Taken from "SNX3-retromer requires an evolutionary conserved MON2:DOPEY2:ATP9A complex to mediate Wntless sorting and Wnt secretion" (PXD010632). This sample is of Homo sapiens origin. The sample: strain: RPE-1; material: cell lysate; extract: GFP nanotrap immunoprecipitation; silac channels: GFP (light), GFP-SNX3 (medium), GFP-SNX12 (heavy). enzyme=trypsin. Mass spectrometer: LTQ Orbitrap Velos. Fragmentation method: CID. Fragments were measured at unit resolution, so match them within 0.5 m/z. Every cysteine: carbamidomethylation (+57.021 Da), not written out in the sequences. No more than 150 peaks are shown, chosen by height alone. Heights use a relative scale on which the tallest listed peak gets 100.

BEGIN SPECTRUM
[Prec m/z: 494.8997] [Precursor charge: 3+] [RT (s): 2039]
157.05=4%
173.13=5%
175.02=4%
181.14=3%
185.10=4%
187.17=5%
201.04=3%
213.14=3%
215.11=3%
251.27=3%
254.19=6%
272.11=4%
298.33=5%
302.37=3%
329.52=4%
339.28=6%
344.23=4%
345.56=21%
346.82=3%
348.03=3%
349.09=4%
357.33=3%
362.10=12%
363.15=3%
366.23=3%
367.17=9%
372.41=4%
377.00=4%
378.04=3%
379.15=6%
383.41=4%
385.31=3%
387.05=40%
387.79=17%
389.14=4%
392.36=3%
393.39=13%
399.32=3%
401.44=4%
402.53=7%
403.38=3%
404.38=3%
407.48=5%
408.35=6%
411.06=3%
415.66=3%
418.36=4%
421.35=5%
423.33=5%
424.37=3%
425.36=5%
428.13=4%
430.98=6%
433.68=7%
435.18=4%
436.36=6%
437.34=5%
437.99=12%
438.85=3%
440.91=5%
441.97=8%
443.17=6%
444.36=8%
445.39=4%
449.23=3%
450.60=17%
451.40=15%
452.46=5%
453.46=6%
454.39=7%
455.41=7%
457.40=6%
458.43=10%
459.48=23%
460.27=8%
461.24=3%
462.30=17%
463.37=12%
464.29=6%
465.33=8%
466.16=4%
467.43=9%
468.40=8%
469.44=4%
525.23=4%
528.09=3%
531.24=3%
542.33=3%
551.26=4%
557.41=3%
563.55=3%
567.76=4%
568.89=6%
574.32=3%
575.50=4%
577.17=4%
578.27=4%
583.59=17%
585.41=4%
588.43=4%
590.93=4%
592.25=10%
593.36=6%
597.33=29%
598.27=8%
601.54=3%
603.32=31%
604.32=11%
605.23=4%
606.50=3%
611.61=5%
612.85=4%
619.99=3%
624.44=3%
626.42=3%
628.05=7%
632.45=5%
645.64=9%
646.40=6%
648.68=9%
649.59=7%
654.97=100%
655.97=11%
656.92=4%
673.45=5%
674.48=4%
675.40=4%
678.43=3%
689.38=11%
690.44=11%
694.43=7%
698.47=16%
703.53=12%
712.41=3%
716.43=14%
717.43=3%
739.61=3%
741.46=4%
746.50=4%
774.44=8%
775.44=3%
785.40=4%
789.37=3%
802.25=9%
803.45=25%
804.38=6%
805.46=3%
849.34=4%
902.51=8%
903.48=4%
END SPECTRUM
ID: SSDGSLSHEEDLAK[Label:13C(6)15N(2)], probability 0.99
Molecular formula: C53[13C]6H95N15[15N]2O27 | Intensity explained: 17% | Backbone bonds with an ion: 6 of 13 | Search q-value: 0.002 | Source protein: Liprin-alpha-1 (PPFIA1, Q13136) | Protein positions: 238-251 | Order not fixed by the main ion series: G4-H8, E10-D11, L12-K14
Peak identities: 654.97 -> y12²⁺ | 597.33 -> y11²⁺ | 450.60 -> b9²⁺ | 698.47 -> y13²⁺ | 441.97 -> b9-H2O²⁺ | 339.28 -> y3 | 175.02 -> b2 | 712.41 -> y6